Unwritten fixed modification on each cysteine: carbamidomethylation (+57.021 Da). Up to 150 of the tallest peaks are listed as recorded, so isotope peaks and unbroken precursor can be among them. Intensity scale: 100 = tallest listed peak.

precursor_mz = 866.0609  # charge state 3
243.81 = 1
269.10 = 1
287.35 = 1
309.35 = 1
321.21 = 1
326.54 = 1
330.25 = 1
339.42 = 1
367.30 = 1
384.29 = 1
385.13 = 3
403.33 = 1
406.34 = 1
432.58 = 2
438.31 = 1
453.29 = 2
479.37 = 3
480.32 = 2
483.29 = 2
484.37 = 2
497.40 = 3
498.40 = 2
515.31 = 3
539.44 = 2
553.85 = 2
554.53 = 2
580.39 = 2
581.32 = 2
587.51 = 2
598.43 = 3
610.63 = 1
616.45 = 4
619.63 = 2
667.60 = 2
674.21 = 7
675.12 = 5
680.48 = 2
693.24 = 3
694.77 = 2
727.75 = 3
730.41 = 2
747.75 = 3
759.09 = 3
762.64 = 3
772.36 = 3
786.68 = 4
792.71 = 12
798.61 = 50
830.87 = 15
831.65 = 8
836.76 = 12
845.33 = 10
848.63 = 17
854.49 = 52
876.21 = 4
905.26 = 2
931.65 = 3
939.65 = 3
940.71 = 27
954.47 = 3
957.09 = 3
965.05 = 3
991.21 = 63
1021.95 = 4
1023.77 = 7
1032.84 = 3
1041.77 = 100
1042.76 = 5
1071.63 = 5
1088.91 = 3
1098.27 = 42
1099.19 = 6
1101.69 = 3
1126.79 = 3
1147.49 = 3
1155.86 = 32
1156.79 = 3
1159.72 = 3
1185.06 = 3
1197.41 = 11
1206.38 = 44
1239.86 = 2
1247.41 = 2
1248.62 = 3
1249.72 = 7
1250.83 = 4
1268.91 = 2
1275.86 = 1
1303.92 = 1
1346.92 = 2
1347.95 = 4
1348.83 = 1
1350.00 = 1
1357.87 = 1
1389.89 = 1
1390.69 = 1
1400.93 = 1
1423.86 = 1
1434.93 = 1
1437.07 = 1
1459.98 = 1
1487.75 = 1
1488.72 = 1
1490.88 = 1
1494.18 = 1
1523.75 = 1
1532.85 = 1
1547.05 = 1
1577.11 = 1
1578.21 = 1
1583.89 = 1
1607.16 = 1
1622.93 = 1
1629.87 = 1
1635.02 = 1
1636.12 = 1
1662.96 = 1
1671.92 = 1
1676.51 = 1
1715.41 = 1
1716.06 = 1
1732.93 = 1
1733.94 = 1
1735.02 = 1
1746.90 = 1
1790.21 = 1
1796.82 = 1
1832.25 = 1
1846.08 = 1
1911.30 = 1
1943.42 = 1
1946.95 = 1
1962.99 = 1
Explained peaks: b4-NH3 (385.13) | y3 (479.37) | b5 (515.31) | y17^3 (694.77) | y5 (730.41) | y20-H2O^3 (798.61) | y21-H2O^3 or y21-NH3^3 (836.76) | y15^2 (940.71) | y16^2 or b18^2 (991.21) | y17^2 (1041.77) | y18^2 (1098.27) | y19^2 (1155.86) | y9 (1159.72) | y20^2 or b21^2 (1206.38)
Peptide call: ANTDLTTEDLEAYAQMVNHMYR[Label:13C(6)15N(4)] 0.99
Modifications: a heavy SILAC label on R22
Monoisotopic mass: 2595.1609 Da
Precursor error: -0.0 ppm
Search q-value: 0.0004
Species: Staphylococcus aureus
Observed mass: 2595.161 Da
Residues the ladder does not order: A1-T3, E8-Y13, A14-V17, N18-H19, M20-R22

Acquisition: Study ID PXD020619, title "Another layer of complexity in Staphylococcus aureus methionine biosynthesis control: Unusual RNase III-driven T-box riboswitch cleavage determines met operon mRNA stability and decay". The biological source of the sample is Staphylococcus aureus subsp. aureus str. Newman. The sample: strain: Newman; material: cells; medium: chemically defined medium without methionine; treatment: methionine addition after methionine deprivation; dose: 10 mM methionine. Protease used: trypsin. Fragment masses are of low resolution, good to about 0.5 m/z.